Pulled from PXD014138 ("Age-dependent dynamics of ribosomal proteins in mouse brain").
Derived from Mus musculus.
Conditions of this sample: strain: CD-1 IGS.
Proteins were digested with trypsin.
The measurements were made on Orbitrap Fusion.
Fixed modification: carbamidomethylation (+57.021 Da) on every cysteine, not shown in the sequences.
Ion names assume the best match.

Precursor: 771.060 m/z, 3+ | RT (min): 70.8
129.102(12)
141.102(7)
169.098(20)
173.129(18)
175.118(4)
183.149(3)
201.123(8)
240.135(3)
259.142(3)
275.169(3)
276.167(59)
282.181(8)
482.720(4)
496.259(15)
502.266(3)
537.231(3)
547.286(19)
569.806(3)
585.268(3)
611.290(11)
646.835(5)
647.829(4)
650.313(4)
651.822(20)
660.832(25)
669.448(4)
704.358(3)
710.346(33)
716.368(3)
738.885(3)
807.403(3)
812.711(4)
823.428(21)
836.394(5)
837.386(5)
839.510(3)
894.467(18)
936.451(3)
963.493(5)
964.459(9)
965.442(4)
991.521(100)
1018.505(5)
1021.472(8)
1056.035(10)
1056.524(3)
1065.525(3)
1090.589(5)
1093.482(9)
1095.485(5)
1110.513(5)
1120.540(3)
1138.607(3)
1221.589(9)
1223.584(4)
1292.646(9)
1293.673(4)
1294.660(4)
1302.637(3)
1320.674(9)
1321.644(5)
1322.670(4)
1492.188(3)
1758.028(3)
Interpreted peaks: 175.118 -> y1 +R, 276.167 -> y2 +T, 547.286 -> y5 +GVD, 710.346 -> y6 +Y, 823.428 -> y7 +I, 894.467 -> y8 +A, 991.521 -> y9 +P, 496.259 -> y9^2+, 1090.589 -> y10 +V, 963.493 -> y16^2+, 1056.035 -> y18^2+ +GQ, 704.358 -> y18^3+, 201.123 -> b2 +SL, 964.459 -> b8, 1093.482 -> b9 +E, 1221.589 -> b10 +K, 611.290 -> b10^2+, 1320.674 -> b11 +V, 660.832 -> b11^2+, 1018.505 -> b18^2+, 259.142 -> y2-17, 240.135 -> b3-18, 1302.637 -> b11-18, 651.822 -> b11-18^2+, 173.129 -> a2, 936.451 -> a8, 141.102 -> internal PA-28, 169.098 -> internal PA, 282.181 -> internal PAI, 502.266 -> internal PAIYG, 537.231 -> internal QE[+21.9819]EK
Possible sequences:
- SLGQWLQEEKVPAIYGVDTR plus a sodium ion in place of a proton (+21.982 Da), site not determined (probable, 90%)
Protein's organism: Mus musculus
Measured neutral mass: 2310.158 Da